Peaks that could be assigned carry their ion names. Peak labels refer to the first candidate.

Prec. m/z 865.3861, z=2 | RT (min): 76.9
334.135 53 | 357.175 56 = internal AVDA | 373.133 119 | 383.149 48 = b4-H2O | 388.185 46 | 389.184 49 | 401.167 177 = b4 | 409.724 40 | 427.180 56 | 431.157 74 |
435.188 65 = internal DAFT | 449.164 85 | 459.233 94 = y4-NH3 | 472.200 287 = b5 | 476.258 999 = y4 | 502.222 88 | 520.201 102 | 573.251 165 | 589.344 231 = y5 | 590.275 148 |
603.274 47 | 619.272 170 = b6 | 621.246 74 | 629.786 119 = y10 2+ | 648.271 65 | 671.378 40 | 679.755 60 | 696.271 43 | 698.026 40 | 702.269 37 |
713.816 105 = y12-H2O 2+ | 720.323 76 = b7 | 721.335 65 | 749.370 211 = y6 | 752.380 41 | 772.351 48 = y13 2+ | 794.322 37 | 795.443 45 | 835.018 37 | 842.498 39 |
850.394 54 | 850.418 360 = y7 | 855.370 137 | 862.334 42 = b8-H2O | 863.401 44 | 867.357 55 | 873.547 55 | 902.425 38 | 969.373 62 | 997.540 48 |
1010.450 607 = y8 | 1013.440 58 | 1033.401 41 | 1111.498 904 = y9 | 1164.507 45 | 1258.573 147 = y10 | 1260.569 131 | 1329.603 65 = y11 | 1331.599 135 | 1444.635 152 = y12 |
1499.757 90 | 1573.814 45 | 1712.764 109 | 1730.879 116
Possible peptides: {"DAVDAFTC[Carbamidomethyl]TC[Carbamidomethyl]LPGFR": "99%"}
Molecular formula: C74H112N20O24S2; Precursor mass error: -1.3 ppm; Matched intensity: 63%; Cleavages seen: 10 of 14; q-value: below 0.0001; Protein match: Neurogenic locus notch homolog protein 1 (notch1b, A0A6P6K6H9); Location: 920-934; Measured neutral mass: 1728.758 Da; Order not shown by the fragments: D1-A2, P12-R15

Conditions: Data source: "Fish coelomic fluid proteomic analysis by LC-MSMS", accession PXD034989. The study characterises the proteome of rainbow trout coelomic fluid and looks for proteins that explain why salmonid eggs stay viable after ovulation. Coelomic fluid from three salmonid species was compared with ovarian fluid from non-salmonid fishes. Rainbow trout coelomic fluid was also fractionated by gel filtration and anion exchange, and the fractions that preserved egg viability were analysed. Digestion was done with trypsin. Mass spectrometer used: timsTOF Pro.